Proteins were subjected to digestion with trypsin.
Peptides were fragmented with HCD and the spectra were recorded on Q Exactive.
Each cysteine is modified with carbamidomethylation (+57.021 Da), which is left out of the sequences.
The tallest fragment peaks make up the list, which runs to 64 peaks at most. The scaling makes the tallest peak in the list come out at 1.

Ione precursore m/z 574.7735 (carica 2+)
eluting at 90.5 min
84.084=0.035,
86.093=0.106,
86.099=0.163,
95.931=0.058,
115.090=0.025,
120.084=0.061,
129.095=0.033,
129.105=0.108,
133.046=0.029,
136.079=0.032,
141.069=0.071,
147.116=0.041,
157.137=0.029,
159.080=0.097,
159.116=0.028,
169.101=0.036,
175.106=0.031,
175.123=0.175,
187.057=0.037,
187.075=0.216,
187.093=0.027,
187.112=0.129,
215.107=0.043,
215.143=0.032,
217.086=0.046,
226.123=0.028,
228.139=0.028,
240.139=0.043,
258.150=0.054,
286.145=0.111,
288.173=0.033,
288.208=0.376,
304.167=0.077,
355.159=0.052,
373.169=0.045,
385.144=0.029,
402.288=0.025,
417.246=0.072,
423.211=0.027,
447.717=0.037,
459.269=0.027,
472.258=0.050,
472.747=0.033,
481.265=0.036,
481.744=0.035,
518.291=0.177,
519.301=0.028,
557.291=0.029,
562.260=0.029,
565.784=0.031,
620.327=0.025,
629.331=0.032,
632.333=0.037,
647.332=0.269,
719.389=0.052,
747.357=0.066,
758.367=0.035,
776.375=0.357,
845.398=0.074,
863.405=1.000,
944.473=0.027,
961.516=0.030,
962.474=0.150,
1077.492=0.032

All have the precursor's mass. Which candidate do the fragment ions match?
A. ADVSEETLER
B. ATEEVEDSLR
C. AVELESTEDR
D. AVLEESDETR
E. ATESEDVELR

The answer is A. Matched fragment ions of the b and y series: 12 for A, 2 for B, 1 for C, 1 for D and 3 for E.

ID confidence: near certain, 99%
Matched peaks:
imm. L/I: 86.10
a3: 258.15
b3: 286.15
y2: 304.17
b4-H2O: 355.16
b4: 373.17
y3: 417.25
y7-H2O^2+: 423.21
y8-H2O^2+: 472.75
y8^2+: 481.74
y4: 518.29
y5-H2O: 629.33
y5: 647.33
y6-H2O: 758.37
y6: 776.38
b8: 845.40
y7: 863.41
y8-H2O: 944.47
y8: 962.47
y9: 1077.49